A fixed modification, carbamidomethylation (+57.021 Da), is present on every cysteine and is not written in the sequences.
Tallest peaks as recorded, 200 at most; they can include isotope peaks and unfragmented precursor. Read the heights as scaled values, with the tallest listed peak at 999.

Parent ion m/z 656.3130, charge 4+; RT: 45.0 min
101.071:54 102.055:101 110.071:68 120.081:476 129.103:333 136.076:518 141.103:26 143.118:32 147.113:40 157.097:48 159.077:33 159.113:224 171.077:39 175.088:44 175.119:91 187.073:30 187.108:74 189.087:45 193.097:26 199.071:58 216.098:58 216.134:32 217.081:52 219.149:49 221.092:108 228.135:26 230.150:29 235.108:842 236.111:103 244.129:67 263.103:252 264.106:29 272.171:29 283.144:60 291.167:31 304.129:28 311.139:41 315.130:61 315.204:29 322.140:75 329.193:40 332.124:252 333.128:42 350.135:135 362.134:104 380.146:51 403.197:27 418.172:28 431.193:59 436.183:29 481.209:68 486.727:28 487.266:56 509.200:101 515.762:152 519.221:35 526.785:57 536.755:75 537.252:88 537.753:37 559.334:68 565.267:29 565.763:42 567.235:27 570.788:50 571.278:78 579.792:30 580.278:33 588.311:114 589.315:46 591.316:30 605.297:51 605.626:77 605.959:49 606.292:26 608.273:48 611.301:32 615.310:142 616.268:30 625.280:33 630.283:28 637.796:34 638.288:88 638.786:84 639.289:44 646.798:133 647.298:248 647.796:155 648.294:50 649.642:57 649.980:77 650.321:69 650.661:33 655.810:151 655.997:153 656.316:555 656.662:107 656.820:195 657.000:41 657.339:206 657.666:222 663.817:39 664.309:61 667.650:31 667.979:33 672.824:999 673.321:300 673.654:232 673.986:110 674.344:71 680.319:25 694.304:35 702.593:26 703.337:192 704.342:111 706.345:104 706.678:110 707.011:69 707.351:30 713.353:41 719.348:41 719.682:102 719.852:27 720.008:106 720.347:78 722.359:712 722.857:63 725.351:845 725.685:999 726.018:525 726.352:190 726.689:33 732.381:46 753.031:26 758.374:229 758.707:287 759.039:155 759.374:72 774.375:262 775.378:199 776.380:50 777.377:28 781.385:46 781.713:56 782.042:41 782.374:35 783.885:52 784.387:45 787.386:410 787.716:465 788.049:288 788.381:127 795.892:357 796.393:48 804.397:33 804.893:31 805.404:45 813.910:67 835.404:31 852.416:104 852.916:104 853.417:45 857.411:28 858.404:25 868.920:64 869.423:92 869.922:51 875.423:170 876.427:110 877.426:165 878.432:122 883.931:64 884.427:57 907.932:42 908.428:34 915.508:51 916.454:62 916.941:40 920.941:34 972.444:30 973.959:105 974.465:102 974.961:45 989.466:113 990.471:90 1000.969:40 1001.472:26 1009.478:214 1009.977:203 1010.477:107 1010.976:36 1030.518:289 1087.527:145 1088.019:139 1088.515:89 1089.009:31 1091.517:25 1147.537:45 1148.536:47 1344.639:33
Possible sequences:
1) DFSVGVADQHQQEEHQLDQQKR [firm, 99%]
Modifications: none
Calculated monoisotopic mass: 2621.2219 Da
Bonds covered: 13 of 21
Neutral mass: 2621.223 Da
Residues the ladder does not order: D1-F2, Q11-E14, Q16-D18, Q19-K21
Marked peaks: y18^3+i at 725.685 | y18^3 at 725.351 | a2 at 235.108 | p^4 at 656.316 | y18^3+2i at 726.018 | Imm-F at 120.081 | y20^3+i at 787.716 | y20^3 at 787.386 | y20^3+2i at 788.049 | y19^3+i at 758.707 | b2 at 263.103 | b3-H2O at 332.124 | y19^3 at 758.374 | y16^2 at 1009.478 | y16^2+i at 1009.977 | y18^3+3i at 726.352 | y19^3+2i at 759.039 | y18^2 at 1087.527 | y18^2+i at 1088.019 | b3 at 350.135 | y20^3+3i at 788.381 | y17^3+i at 706.678 | y16^2+2i at 1010.477 | y15^2 at 973.959 | y17^3 at 706.345 | y13^2 at 852.416 | y13^2+i at 852.916 | a2+i at 236.111 | y15^2+i at 974.465 | Imm-E at 102.055 | y1 at 175.119 | y18^2+2i at 1088.515 | y15^3+i at 649.980 | a3 at 322.140 | y19^3+3i at 759.374 | y17^3+2i at 707.011 | y15^3+2i at 650.321 | Imm-H at 110.071 | y4 at 559.334 | internal SVG at 244.129 | y14^2 at 916.454 | internal ADQ at 315.130 | b4-H2O at 431.193 | y8^2 at 526.785 | y15^3 at 649.642 | Imm-Q at 101.071 | y12^2 at 783.885 | y7 at 915.508 | b6 at 605.297 | y15^2+2i at 974.961 | y12^2+i at 784.387 | y13^2+2i at 853.417 | y14-NH3^2 at 907.932 | b3-H2O+i at 333.128 | y16-NH3^2 at 1000.969 | y16^2+3i at 1010.976 | y14-NH3^2+i at 908.428 | y15^3+3i at 650.661 | y14^3 at 611.301 | y18^2+3i at 1089.009 | y17^3+3i at 707.351 | b2+i at 264.106 | y16-NH3^2+i at 1001.472 | internal GVA at 228.135
Probable co-eluting peptide: ESYFVDAQPQQKEEGSK, 3+, precursor 657.31. Ions: y1 at 147.113 | b2 at 217.081 | y3 at 291.167 | b3 at 380.146 | y7 at 805.404 | y9 at 1030.518 | y12 at 1344.639

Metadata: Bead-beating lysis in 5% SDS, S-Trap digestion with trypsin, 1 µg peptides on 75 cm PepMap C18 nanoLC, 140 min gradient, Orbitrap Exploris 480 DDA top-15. Recorded for this sample: material: tempeh; extract: SDS lysate, S-Trap tryptic peptides. Protease for the digest: trypsin. Measured on Orbitrap Exploris 480 (HCD).